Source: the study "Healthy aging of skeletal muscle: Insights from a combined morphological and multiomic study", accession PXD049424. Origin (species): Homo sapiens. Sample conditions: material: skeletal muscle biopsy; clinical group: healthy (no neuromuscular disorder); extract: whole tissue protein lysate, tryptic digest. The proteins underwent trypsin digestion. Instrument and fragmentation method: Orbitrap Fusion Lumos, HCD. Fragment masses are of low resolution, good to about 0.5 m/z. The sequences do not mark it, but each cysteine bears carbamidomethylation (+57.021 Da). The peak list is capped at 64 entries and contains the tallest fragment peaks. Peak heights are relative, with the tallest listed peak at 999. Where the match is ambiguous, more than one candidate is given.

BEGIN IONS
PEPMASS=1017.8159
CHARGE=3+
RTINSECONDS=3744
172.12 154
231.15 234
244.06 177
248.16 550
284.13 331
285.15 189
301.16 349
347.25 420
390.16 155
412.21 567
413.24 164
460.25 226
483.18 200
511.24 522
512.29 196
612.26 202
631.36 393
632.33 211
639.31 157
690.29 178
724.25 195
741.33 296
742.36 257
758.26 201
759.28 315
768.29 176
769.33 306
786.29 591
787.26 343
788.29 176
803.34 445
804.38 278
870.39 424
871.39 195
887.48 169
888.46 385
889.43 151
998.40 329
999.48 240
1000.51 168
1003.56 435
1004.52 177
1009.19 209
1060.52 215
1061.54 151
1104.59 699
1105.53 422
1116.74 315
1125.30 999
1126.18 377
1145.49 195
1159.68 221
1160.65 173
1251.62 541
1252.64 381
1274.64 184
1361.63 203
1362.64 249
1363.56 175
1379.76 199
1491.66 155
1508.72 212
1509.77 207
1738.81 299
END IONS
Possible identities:
#1 GNEFQNIPGEQVTEEQFTDEQGNIVTK, probability 99%
PTMs: none | Formula: C130H199N35O50 | Monoisotopic mass: 3050.4105 Da | Error: +5.0 ppm | Explained intensity: 57% | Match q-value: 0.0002 | Protein match: Ankyrin-1 (ANK1, P16157) | Location: 1799-1825 | Protein's organism: Homo sapiens | Precursor neutral mass: 3050.426 Da | Stretches of unproven order: G1-N2, F4-N6, P8-V12, T13-E14, G22-N23, T26-K27
Peak labels:
248.16	y(2)
347.25	y(3)
460.25	y(4)
631.36	y(6)
759.28	y(7)
888.46	y(8)
1003.56	y(9)
1104.59	y(10)
1251.62	y(11)
1379.76	y(12)
1508.72	y(13)
1738.81	y(15)
870.39	y(15)^2
1125.30	y(20)^2
172.12	b(2)
301.16	b(3)
690.29	b(6)
803.34	b(7)
741.33	y(7)-18
1361.63	y(12)-18
1362.64	y(12)-17
1491.66	y(13)-17
284.13	b(3)-17
231.15	y(2)-17 or y(4)^2
632.33	y(6) 13C
804.38	b(7) 13C
889.43	y(8) 13C
1004.52	y(9) 13C
1105.53	y(10) 13C
1252.64	y(11) 13C
1363.56	y(12)-17 13C
1509.77	y(13) 13C